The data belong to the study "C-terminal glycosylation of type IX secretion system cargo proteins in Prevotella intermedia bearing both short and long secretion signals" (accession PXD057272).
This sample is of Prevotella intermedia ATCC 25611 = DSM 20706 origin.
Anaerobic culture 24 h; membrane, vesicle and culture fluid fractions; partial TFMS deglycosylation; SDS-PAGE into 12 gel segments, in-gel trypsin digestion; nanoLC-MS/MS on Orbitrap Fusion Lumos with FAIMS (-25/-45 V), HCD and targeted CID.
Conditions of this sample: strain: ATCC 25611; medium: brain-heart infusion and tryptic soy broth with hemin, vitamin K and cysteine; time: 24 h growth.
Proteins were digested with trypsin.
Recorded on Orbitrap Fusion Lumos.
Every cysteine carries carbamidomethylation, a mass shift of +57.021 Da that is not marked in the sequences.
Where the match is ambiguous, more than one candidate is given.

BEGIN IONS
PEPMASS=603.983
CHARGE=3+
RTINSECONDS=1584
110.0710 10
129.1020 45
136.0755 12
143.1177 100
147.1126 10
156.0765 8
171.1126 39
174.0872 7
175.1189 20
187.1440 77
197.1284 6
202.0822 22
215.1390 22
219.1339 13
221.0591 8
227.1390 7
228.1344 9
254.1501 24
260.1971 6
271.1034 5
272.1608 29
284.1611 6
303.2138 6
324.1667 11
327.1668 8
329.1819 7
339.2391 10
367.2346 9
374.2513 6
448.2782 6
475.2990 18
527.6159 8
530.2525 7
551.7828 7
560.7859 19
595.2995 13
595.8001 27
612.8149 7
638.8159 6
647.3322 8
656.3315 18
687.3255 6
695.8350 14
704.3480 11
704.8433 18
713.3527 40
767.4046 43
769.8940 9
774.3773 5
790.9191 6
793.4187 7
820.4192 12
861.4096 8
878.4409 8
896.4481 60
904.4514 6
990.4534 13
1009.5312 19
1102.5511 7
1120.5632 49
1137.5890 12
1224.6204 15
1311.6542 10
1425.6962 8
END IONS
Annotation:
mz,ion
136.0755,imm(Y)
143.1177,a2
171.1126,b2
174.0872,internal NS-CO
175.1189,y1
187.1440,internal IT-CO
197.1284,internal IT-H2O
202.0822,internal NS
215.1390,internal IT
228.1344,internal IN
254.1501,b3-H2O
272.1608,b3
303.2138,y2
329.1819,internal TIN
367.2346,b4-H2O
374.2513,y3
475.2990,y4
560.7859,y9-NH3++
612.8149,y10++
656.3315,y11++
704.3480,y12-H2O++
704.8433,y12-NH3++
713.3527,y12++
767.4046,y6
769.8940,y13++
820.4192,y14++
878.4409,y7-H2O
896.4481,y7
1009.5312,y8
1120.5632,y9-NH3
1137.5890,y9
1224.6204,y10
1311.6542,y11
1425.6962,y12
Candidates:
  GITINSSQIEYETAKR | 0.75